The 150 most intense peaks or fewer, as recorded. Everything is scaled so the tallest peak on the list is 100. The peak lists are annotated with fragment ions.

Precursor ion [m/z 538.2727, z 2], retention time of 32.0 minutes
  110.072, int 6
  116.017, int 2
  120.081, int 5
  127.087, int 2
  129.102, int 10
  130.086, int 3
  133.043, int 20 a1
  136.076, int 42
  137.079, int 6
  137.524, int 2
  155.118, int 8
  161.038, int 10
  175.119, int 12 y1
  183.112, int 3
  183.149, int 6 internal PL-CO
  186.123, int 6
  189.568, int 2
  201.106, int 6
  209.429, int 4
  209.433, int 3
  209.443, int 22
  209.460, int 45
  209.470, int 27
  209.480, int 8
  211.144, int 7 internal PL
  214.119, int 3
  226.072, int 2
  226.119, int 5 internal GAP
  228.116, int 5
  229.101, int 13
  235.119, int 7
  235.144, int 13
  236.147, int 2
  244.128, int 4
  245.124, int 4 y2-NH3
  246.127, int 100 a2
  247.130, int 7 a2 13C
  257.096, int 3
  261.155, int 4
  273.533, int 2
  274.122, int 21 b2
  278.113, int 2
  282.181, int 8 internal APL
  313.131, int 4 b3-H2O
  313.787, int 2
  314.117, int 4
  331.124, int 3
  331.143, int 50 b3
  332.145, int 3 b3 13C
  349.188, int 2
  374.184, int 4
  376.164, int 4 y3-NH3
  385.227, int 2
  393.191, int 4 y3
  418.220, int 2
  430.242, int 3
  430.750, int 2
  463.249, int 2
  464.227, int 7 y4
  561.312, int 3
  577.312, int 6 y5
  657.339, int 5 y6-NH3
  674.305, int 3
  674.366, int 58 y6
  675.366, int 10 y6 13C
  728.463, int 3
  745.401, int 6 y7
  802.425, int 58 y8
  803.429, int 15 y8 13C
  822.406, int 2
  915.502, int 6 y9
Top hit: C(cam)LGAPLAMSR, 99%
Modified residues: carbamidomethylation on C1
Chemical formula: C44H78N14O13S2
Precursor error: -0.5 ppm
Backbone bonds with an ion: 8 of 9
Species: Macrostomum lignano
Measured neutral mass: 1074.531 Da
Order not shown by the fragments: M8-S9

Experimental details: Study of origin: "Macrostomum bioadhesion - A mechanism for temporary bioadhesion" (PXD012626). The sample was obtained from Macrostomum lignano. Sample details: strain: DV1. The peptides result from digestion with trypsin. Peptides were fragmented with HCD and the spectra were recorded on Q Exactive.